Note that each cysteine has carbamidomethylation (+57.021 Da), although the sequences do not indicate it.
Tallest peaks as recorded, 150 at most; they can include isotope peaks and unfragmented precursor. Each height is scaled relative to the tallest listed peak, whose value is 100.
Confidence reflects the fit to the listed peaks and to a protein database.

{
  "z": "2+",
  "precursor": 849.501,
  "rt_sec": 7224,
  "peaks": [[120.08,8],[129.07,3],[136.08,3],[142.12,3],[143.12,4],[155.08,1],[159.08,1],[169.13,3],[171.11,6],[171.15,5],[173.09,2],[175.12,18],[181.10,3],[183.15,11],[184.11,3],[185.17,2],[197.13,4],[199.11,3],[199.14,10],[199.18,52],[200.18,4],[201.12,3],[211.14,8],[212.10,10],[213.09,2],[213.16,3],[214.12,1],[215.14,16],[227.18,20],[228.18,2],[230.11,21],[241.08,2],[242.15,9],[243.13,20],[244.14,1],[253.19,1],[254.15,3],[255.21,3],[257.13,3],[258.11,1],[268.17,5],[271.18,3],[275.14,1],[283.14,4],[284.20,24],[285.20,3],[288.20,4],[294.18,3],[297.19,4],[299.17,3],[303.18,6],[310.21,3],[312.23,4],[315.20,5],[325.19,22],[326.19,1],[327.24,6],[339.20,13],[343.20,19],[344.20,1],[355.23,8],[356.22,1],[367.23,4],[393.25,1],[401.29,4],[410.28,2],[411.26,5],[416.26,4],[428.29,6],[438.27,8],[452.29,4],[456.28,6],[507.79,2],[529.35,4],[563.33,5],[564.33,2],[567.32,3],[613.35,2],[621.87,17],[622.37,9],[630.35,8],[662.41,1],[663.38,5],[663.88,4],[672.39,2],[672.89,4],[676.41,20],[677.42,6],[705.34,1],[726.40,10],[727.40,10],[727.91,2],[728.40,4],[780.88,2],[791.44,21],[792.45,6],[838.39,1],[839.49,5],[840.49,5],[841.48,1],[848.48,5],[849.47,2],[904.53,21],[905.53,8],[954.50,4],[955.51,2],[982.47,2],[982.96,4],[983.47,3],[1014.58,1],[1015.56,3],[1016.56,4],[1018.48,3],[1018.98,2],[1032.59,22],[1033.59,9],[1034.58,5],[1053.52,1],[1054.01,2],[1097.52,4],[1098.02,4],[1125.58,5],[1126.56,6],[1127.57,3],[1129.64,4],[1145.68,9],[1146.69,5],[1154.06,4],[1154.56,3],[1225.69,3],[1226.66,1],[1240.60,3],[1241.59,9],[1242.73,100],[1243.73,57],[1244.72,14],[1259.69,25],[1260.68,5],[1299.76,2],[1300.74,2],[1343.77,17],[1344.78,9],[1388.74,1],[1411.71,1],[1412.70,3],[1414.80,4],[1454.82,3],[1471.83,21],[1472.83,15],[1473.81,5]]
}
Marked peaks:
- y1 +R, 175.12
- y2 +I, 288.20
- y3 +L, 401.29
- y4 +Q, 529.35
- y5 +F, 676.41
- y6 +D, 791.44
- y7 +I, 904.53
- y8 +Q, 1032.59
- y9 +L, 1145.68
- y10 +P, 1242.73
- y10²⁺, 621.87
- y11 +T, 1343.77
- y11²⁺, 672.39
- y12 +A, 1414.80
- y13 +G, 1471.83
- b2 +LI, 227.18
- b3 +G, 284.20
- b4 +A, 355.23
- b5 +T, 456.28
- y2-NH3, 271.18
- y8-H2O, 1014.58
- y8-NH3, 1015.56
- y8-H2O²⁺, 507.79
- y10-NH3, 1225.69
- y10-NH3²⁺, 613.35
- y11-H2O²⁺, 663.38
- b5-H2O, 438.27
- a2, 199.18
- a4, 327.24
- a5, 428.29
- precursor-H2O²⁺, 840.49
- int GA, 129.07
- int IG-CO, 143.12
- int AT-H2O, 155.08
- int IG, 171.11
- int AT, 173.09
- int TP-H2O, 181.10
- int PL-CO, 183.15
- int TP, 199.11
- int PL, 211.14
- int GAT-H2O, 212.10
- int GAT, 230.11
- int LQ, 242.15
- int PLQ, 339.20
- int IGAT, 343.20
- int PLQI, 452.29
- int PLQID, 567.32
- immonium F, 120.08
- a2 iso1, 200.18
- b2 iso1, 228.18
- b3 iso1, 285.20
- int IGAT iso1, 344.20
- y10²⁺ iso1, 622.37
- y11-H2O²⁺ iso1, 663.88
- y5 iso1, 677.42
- y6 iso1, 792.45
- y7 iso1, 905.53
- y8 iso1, 1033.59
- y9 iso1, 1146.69
- y10 iso1, 1243.73
- y10 iso2, 1244.72
- y11 iso1, 1344.78
- y13 iso1, 1472.83
Best match: LIGATPLQIDFQLIR
Probability correct: 99%
Modifications: none
Explained intensity: 67%
Bonds covered: 13 of 14
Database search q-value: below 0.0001
Organism: Paracoccus denitrificans
Precursor neutral mass: 1696.987 Da
Probable co-eluting peptide: VVLEPGASVWFGAVLR, charge 2, m/z 850.48; its peaks: b2 199.14, b3 312.23, y7 848.48, y9 1034.58, y12 1259.69, y13 1388.74

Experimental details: Sample from Paracoccus denitrificans PD1222. The sample: strain: PD1222; material: cells; time: mid-exponential phase; extract: SDS lysate, tryptic peptides (SP3). For digestion, trypsin was used. Acquired on Q Exactive.